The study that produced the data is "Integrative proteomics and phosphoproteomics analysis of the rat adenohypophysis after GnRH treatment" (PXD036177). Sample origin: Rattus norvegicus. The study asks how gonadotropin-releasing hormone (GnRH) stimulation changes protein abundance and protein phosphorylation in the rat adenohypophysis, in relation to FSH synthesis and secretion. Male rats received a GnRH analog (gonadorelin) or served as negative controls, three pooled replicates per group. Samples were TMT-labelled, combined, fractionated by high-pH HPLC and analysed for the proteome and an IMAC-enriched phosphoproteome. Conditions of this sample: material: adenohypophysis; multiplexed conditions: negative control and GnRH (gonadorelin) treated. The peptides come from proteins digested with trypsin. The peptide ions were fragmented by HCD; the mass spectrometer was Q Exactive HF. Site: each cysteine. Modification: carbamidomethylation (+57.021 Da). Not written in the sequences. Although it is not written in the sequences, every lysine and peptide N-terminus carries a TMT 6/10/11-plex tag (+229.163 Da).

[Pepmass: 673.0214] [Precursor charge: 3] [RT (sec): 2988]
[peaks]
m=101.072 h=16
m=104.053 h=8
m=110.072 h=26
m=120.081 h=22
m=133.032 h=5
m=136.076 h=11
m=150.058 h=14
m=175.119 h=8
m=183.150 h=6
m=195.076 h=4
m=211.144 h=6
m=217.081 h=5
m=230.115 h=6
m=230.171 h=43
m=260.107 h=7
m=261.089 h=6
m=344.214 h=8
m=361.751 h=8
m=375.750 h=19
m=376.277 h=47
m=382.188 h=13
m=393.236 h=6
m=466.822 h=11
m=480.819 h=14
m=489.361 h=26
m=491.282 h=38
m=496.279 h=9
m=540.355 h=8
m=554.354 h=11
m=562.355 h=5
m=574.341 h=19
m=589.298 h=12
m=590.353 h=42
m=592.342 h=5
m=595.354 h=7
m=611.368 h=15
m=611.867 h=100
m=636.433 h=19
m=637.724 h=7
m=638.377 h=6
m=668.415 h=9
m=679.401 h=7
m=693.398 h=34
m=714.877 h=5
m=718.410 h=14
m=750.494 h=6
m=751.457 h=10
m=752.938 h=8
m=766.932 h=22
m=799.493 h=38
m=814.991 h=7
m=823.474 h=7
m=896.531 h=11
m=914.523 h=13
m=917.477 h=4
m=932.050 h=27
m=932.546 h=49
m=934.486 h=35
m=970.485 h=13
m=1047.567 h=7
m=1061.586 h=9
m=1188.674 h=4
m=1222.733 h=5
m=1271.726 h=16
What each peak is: 150.058 y1+ +M | 589.298 y5+ | 970.485 y8+ +PFH | 344.214 b1+ +N | 491.282 b2+ +F | 590.353 b3+ +V | 718.410 b4+ +Q | 934.486 b6+ +TD | 1047.567 b7+ +L | 714.877 b10++ +PFH | 260.107 y2-H2O+ | 261.089 y2-NH3+ | 562.355 a3+ | 382.188 internal-PFH | 101.072 immonium Q | 104.053 immonium M | 110.072 immonium H | 120.081 immonium F | 230.171 tag ion
Candidates:
* NFVQTDLPFHPLTQM (prob. 0.99)
Elemental formula: C90[13C]4H142N21[15N]O25S
Intensity explained: 33%
Bond coverage: 8 of 14
Taxon: Rattus norvegicus
Neutral mass: 2016.042 Da
Order not shown by the fragments: T5-D6, P8-H10, P11-Q14